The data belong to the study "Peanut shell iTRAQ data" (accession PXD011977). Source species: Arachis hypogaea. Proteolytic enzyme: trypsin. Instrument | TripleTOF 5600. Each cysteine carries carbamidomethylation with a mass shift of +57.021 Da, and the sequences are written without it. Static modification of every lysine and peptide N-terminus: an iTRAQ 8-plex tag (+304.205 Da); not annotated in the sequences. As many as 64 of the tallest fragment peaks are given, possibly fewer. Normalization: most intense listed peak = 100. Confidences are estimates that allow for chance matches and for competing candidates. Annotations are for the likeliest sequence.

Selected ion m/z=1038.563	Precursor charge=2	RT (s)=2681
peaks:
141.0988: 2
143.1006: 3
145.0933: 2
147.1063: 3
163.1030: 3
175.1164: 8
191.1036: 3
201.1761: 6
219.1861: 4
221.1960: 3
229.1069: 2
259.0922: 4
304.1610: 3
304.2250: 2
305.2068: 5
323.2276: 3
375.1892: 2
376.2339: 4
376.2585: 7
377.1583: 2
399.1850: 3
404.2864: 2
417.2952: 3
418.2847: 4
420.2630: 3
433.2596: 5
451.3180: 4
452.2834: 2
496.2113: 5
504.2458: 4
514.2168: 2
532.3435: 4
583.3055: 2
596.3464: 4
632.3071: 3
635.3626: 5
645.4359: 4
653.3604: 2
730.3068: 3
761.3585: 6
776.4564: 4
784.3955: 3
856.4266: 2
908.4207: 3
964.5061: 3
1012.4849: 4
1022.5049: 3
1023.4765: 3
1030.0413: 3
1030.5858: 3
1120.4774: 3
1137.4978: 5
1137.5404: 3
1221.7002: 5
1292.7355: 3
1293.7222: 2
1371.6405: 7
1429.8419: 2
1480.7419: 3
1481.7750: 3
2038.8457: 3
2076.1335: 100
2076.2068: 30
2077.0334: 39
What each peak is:
- y1, 175.1164
- y2, 304.1610
- y5, 635.3626
- y8, 964.5061
- y14, 1480.7419
- b3, 596.3464
- b4, 653.3604
- b5, 784.3955
- parent-NH3^2, 1030.0413
Peptide matches:
- AGYGMATVGLSEALFER [highly likely]
Modifications: only the fixed ones; Theoretical neutral mass: 2075.0664 Da; Cleavages seen: 7 of 16; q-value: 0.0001; Precursor neutral mass: 2075.111 Da